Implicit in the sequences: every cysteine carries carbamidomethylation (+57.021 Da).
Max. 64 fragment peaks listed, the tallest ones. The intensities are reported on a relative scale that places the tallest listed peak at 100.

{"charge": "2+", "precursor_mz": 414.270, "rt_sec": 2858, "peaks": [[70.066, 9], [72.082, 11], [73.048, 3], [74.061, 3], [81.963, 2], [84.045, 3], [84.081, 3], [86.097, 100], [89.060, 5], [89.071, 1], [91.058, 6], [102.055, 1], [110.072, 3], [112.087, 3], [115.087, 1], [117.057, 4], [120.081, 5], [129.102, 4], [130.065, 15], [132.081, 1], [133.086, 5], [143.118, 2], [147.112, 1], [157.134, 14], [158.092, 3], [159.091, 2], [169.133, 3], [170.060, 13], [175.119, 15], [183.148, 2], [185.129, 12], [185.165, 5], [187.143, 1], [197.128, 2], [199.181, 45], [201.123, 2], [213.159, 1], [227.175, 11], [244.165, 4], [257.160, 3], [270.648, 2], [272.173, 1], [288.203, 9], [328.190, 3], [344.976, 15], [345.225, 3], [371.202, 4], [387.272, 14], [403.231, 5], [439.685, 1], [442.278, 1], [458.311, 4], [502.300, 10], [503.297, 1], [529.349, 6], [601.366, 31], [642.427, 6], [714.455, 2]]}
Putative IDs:
* LIVDLVR (95%)
Modified residues: none | Theoretical neutral mass: 826.5276 Da | Cleavages seen: 5 of 6 | Order taken from the database: L5-V6
Fragment ions: [(86.097, "imm(L/I)"), (199.181, "a2"), (601.366, "y5"), (175.119, "y1"), (387.272, "y3"), (72.082, "imm(V)"), (227.175, "b2"), (502.300, "y4"), (185.165, "int IV-CO"), (328.190, "int IVD"), (257.160, "y2-NH3"), (158.092, "y1-NH3"), (112.087, "imm(R-NH3)"), (714.455, "y6"), (213.159, "int IV")]
Probable second peptide in the scan: IALALGIR, 2+, precursor 413.78. Ions: b2 185.129, y2 288.203, y3 345.225, y4 458.311, y5 529.349, y6 642.427

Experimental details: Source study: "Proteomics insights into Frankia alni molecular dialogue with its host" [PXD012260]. Biological source: Frankia alni ACN14a. Recorded for this sample: strain: ACN14a. Enzyme: trypsin. The mass spectrometer was Q Exactive.